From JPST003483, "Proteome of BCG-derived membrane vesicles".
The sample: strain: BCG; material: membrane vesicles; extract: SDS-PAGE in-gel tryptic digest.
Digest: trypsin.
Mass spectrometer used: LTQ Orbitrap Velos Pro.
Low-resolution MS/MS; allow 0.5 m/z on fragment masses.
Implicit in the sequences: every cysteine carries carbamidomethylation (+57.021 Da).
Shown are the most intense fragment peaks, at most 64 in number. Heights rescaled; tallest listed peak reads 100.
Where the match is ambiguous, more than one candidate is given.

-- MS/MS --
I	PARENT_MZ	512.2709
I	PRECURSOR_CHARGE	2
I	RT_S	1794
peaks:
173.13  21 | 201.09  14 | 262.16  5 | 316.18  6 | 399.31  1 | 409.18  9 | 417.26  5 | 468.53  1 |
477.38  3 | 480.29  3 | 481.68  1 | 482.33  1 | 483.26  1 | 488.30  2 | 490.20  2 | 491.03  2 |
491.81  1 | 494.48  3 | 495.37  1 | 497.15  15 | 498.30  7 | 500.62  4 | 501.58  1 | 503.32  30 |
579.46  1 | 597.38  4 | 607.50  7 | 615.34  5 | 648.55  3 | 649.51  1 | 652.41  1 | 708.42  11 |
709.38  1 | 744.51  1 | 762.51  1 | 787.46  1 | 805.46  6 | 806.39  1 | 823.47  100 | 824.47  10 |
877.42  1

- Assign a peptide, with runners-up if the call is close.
  SIDTVVFDK
Match probability: 99%

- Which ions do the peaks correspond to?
  * 173.13 = a2
* 201.09 = b2
* 262.16 = y2
* 316.18 = b3
* 409.18 = y3
* 417.26 = b4
* 490.20 = y4-H2O
* 503.32 = precursor-H2O^2+
* 597.38 = b6-H2O
* 607.50 = y5
* 615.34 = b6
* 708.42 = y6
* 709.38 = y6 M+1
* 805.46 = y7-H2O
* 823.47 = y7
* 824.47 = y7 M+1
* 877.42 = b8